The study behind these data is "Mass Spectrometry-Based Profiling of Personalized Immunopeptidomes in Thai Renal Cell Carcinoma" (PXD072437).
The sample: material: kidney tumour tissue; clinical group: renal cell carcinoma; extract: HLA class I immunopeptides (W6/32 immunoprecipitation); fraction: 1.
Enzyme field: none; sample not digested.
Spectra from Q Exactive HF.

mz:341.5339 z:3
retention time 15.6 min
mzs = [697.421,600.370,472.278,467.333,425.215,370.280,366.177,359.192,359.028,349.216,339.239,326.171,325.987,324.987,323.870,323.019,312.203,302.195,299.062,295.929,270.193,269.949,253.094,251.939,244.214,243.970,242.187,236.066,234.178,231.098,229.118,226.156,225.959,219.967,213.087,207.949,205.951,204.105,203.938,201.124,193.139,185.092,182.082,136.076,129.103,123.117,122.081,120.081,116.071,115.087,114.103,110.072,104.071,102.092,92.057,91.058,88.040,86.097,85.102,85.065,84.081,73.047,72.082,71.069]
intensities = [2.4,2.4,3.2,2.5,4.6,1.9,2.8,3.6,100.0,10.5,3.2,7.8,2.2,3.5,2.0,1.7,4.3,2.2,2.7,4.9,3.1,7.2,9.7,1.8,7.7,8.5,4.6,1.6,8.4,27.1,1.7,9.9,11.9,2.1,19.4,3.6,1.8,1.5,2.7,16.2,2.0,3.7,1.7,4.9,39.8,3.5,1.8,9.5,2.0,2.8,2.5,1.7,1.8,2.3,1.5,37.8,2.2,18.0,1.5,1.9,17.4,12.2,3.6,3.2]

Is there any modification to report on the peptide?
No.

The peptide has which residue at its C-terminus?
That is aspartate (D).

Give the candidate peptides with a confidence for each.
PDLPKLKPD
Certainty: 99%

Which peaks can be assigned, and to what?
231.098 [y2], 359.192 [y3], 472.278 [y4], 600.370 [y5], 697.421 [y6], 349.216 [y6 2+], 213.087 [b2], 326.171 [b3], 185.092 [a2], 84.081 [imm. K-NH3], 86.097 [imm. L/I], 88.040 [imm. D]

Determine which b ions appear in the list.
b2 and b3.